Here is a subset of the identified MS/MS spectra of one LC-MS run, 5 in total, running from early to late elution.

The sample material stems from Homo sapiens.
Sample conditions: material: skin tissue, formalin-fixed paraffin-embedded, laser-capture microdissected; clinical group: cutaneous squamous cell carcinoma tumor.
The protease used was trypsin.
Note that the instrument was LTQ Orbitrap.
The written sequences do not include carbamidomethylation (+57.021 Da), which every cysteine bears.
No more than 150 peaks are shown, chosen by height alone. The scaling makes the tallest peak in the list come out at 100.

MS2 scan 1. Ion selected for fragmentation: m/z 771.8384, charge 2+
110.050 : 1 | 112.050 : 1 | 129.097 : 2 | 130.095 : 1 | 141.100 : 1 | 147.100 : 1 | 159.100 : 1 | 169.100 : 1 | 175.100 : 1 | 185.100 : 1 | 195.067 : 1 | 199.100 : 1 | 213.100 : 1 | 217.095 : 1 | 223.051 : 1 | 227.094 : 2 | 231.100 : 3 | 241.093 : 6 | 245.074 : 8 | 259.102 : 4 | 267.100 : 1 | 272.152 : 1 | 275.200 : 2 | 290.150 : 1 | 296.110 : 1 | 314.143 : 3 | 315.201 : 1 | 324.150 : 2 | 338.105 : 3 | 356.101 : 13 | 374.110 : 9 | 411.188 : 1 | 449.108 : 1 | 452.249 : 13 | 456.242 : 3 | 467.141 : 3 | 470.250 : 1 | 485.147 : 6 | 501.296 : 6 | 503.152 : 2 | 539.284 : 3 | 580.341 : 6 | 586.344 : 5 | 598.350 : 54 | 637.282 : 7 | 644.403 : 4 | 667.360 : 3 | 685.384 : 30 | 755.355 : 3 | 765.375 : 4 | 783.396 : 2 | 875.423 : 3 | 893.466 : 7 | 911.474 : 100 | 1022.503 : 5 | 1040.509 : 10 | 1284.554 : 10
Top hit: EEDEEPESPPEKK (highly likely)
Calculated monoisotopic mass: 1541.6733 Da | Precursor error: -7.2 ppm | Intensity explained: 78%
Explained peaks: 231.100 (a2), 245.074 (int. ED), 275.200 (y2), 324.150 (int. PPE), 356.101 (b3-H2O), 374.110 (b3), 452.249 (int. PPEK), 456.242 (y8++), 485.147 (b4-H2O), 501.296 (y4), 503.152 (b4), 580.341 (y5-H2O), 598.350 (y5), 667.360 (y6-H2O), 685.384 (y6), 893.466 (y8-H2O), 911.474 (y8), 1022.503 (y9-H2O), 1040.509 (y9)

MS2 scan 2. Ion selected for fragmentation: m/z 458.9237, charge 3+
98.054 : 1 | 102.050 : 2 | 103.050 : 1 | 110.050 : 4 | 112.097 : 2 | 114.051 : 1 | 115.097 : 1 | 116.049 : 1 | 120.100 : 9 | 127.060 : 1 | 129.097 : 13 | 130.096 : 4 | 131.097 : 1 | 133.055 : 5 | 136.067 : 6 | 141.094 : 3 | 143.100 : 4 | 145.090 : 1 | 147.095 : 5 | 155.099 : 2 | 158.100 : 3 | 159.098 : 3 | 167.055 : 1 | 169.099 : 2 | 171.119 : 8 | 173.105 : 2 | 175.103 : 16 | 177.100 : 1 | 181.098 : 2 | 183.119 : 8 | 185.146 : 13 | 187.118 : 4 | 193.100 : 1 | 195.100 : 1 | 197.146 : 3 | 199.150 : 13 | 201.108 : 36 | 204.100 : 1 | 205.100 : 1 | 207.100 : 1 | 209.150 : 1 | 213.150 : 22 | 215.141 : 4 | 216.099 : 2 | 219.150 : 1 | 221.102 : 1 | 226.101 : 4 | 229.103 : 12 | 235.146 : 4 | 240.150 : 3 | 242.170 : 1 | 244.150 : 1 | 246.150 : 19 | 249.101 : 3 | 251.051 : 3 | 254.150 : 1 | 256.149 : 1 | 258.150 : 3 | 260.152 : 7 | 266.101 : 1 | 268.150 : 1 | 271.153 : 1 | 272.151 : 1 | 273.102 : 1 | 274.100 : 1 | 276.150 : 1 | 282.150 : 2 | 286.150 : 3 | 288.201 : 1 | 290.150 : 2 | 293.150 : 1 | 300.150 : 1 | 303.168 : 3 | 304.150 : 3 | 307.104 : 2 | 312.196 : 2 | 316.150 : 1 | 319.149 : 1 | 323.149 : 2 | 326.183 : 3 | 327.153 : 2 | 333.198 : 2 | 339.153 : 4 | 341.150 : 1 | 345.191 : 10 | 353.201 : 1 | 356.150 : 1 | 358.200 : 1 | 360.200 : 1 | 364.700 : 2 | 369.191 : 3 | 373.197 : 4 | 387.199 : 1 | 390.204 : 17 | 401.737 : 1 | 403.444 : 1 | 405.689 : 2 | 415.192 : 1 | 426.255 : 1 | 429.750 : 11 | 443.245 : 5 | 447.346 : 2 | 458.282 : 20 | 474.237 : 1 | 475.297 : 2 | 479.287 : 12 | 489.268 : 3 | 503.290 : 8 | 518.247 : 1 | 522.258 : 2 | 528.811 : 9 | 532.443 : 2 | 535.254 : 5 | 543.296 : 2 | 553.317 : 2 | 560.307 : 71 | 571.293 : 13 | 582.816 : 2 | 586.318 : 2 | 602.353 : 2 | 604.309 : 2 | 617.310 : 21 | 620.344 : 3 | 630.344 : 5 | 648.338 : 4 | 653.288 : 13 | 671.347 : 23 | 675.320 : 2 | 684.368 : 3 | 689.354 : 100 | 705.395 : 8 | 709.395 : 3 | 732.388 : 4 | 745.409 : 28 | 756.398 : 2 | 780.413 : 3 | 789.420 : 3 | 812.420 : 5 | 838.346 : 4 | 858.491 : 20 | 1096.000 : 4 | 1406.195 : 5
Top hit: NGFVVLKGRPCK (almost certain)
Calculated monoisotopic mass: 1373.7602 Da | Precursor error: -7.9 ppm | Intensity explained: 22%
Explained peaks: 364.700 (y6-NH3++), 429.750 (y7++), 479.287 (y8++), 528.811 (y9++), 560.307 (y4), 602.353 (y10++), 617.310 (y5), 745.409 (y6), 858.491 (y7)

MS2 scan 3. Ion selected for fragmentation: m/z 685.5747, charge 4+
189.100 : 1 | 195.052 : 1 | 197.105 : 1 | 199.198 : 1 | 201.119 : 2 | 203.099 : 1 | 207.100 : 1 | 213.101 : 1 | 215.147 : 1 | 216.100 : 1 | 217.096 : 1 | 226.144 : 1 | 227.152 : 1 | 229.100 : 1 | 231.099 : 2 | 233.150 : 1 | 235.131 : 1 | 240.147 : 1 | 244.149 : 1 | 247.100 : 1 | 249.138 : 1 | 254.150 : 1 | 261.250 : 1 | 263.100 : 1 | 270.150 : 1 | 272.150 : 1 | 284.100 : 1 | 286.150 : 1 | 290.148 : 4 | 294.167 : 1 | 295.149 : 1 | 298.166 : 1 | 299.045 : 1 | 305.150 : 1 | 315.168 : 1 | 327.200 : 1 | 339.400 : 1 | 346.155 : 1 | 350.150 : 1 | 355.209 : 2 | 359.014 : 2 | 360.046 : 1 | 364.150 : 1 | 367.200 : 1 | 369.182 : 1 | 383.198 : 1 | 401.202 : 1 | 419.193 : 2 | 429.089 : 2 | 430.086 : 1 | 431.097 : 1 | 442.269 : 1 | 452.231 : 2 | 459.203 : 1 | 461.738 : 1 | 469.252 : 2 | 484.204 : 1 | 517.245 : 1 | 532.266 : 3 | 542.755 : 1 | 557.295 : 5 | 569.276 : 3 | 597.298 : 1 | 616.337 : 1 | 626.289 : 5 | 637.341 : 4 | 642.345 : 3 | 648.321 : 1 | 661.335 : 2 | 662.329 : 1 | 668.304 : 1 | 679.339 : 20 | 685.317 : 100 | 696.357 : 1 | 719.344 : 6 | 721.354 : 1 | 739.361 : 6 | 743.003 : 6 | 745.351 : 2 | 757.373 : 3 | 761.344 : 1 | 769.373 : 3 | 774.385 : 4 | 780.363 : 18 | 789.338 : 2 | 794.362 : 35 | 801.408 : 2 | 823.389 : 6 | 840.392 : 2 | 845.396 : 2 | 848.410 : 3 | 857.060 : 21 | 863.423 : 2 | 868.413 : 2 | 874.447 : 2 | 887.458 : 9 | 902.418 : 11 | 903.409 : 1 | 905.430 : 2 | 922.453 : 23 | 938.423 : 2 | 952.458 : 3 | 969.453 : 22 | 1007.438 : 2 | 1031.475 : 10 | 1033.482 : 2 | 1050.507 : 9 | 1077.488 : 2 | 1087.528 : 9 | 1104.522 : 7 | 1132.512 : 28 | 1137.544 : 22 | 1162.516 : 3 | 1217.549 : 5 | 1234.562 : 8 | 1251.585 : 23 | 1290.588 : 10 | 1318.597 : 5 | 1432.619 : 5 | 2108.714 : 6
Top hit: AVTELGRPDAEYWNSQKDFLEDR (almost certain)
Calculated monoisotopic mass: 2738.2936 Da | Precursor error: -8.7 ppm | Intensity explained: 42%
Explained peaks: 254.150 (b3-H2O), 263.100 (int. DF), 290.148 (y2), 350.150 (int. YW), 355.209 (b7-H2O++), 364.150 (int. AEY), 383.198 (b4-H2O), 401.202 (b4), 419.193 (y3), 461.738 (y7++), 517.245 (y8-NH3++), 532.266 (y4), 569.276 (y9++), 626.289 (y10++), 661.335 (y5-H2O), 679.339 (y5), 719.344 (y11++), 774.385 (b20+++), 780.363 (y19+++), 794.362 (y6), 823.389 (y20+++), 845.396 (b15++), 857.060 (y21+++), 905.430 (y7-NH3), 922.453 (y7), 1033.482 (y8-NH3), 1050.507 (y8), 1104.522 (b19++), 1137.544 (y9), 1234.562 (y20++), 1251.585 (y10)

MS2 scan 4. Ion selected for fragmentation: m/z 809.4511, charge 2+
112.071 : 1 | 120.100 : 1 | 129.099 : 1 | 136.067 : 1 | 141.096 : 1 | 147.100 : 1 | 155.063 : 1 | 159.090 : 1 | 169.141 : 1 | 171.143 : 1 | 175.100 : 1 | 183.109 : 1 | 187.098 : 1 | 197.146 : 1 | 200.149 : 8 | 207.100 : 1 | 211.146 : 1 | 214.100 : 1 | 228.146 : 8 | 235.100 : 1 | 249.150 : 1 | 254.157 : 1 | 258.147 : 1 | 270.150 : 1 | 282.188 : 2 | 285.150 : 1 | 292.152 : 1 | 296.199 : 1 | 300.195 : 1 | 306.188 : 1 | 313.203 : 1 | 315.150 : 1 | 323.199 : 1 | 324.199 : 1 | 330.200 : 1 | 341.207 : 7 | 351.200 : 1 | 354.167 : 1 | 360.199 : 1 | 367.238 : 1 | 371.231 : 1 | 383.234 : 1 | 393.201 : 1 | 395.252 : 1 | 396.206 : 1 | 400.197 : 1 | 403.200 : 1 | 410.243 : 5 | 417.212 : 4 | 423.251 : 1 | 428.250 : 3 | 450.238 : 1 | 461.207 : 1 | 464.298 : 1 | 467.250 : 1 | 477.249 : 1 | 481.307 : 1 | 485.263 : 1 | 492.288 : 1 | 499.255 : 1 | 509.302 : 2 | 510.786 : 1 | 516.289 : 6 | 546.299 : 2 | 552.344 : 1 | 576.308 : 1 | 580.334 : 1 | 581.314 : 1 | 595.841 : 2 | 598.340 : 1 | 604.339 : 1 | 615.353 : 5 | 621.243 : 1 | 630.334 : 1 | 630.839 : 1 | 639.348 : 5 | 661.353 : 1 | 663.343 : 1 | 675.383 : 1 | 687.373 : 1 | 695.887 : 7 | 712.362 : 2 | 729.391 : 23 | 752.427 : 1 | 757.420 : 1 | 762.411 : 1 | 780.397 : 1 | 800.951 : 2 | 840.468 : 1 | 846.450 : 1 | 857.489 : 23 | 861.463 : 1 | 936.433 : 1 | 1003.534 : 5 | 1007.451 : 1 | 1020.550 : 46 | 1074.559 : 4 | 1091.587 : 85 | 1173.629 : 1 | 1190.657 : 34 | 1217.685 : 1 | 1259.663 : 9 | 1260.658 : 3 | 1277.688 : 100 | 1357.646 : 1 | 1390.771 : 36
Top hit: NLLSVAYKNVVGGQR (almost certain)
Calculated monoisotopic mass: 1616.8998 Da | Precursor error: -7.5 ppm | Intensity explained: 87%
Explained peaks: 360.199 (y3), 400.197 (y4-NH3), 410.243 (b4-H2O), 417.212 (y4), 428.250 (b4), 499.255 (y5-NH3), 509.302 (b5-H2O), 510.786 (y9++), 516.289 (y5), 546.299 (y10++), 580.334 (b6-H2O), 595.841 (y11++), 615.353 (y6), 630.334 (y12-H2O++), 630.839 (y12-NH3++), 639.348 (y12++), 687.373 (y13-NH3++), 695.887 (y13++), 712.362 (y7-NH3), 729.391 (y7), 752.427 (y14++), 800.951 (p-NH3++), 840.468 (y8-NH3), 857.489 (y8), 1003.534 (y9-NH3), 1020.550 (y9), 1074.559 (y10-NH3), 1091.587 (y10), 1173.629 (y11-NH3), 1190.657 (y11), 1259.663 (y12-H2O), 1260.658 (y12-H2O iso1), 1277.688 (y12), 1390.771 (y13)

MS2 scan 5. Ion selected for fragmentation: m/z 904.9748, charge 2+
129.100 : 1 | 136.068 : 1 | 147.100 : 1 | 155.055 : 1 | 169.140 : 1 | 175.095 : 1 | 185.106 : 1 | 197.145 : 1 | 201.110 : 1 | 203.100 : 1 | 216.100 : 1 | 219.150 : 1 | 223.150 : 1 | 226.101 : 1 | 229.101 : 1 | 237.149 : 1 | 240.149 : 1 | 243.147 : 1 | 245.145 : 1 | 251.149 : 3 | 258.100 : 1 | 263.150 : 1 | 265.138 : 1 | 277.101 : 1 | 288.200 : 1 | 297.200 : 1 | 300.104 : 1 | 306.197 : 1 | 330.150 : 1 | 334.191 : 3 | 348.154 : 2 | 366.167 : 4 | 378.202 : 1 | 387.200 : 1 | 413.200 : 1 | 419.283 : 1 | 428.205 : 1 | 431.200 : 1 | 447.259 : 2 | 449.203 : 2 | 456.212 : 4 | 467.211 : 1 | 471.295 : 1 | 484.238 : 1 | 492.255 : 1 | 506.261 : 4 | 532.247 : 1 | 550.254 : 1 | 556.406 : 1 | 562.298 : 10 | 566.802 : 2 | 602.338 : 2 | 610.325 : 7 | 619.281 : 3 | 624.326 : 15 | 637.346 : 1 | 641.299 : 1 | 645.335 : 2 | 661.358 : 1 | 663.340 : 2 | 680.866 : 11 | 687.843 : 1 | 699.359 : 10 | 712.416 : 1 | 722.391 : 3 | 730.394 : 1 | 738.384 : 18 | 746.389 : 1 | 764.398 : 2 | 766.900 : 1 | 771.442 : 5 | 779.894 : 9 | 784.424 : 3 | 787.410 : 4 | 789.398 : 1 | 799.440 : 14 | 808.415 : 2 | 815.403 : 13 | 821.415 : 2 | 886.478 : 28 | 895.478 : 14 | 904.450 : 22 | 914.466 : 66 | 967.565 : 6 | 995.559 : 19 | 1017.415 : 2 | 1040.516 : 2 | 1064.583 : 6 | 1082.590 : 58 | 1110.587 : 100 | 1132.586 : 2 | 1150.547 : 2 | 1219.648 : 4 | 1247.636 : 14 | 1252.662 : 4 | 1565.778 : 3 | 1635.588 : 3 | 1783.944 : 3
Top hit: DSPRYPVVPVHLDTTI (almost certain)
Calculated monoisotopic mass: 1807.9468 Da | Precursor error: -6.5 ppm | Intensity explained: 65%
Explained peaks: 203.100 (int. TT), 251.149 (int. HL), 334.191 (y3), 456.212 (b4), 506.261 (b9++), 562.298 (y5), 619.281 (b5), 624.326 (b11++), 663.340 (int. PVHLDT), 680.866 (b12++), 699.359 (y6), 738.384 (b13++), 779.894 (b14-H2O++), 815.403 (b7), 895.478 (y8), 914.466 (b8), 1082.590 (a10), 1110.587 (b10), 1219.648 (a11), 1247.636 (b11)